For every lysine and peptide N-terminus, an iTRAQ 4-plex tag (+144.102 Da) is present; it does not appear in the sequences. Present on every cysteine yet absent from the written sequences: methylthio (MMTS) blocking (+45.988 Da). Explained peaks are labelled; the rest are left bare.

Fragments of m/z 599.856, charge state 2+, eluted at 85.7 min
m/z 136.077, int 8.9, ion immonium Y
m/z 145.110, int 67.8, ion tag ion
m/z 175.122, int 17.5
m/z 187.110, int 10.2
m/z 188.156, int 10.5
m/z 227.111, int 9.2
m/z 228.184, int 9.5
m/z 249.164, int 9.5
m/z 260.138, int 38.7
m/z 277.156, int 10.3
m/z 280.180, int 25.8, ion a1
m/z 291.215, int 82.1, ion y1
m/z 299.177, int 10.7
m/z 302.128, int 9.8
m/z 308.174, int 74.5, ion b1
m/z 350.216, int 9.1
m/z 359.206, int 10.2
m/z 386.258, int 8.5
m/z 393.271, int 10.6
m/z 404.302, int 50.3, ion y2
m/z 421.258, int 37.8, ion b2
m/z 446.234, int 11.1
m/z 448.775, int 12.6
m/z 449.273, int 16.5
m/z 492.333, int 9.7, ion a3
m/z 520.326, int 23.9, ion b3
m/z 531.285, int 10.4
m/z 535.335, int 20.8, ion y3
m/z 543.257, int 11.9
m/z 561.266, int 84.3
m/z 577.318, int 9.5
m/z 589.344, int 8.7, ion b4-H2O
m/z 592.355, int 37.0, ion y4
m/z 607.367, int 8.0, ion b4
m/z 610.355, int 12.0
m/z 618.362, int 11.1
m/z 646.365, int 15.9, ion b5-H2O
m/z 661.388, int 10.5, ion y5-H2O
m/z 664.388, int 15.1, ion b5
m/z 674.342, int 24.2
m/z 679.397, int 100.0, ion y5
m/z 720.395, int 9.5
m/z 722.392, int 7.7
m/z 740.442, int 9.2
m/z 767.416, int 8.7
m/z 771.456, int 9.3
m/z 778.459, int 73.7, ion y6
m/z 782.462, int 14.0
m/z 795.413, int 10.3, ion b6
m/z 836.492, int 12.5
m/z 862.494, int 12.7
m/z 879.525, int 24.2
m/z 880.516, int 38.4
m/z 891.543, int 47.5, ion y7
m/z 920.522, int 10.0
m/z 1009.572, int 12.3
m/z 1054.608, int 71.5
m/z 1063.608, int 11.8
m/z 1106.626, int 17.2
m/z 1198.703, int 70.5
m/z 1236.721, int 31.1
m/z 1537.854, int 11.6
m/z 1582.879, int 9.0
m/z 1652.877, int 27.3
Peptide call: YIVSGMLK (0.99)
Explained intensity: 48%; Protein match: Major outer membrane protein 40 (omp40, Q9Z4J5); Protein positions: 223-230; Taxon: Acidithiobacillus ferrooxidans; Residues the ladder does not order: none

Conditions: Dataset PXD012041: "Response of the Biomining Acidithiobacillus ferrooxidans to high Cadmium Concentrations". The sample material stems from Acidithiobacillus ferrooxidans ATCC 53993. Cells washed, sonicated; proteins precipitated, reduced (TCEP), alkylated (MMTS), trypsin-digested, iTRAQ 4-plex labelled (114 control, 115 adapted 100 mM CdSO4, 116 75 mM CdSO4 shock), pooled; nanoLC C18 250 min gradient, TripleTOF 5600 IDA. The sample: strain: ATCC 53993; material: cells; itraq mix: control (114), adapted to 100 mM CdSO4 (115), 60 min shock in 75 mM CdSO4 (116). Digestion: trypsin. Which instrument? TripleTOF 5600.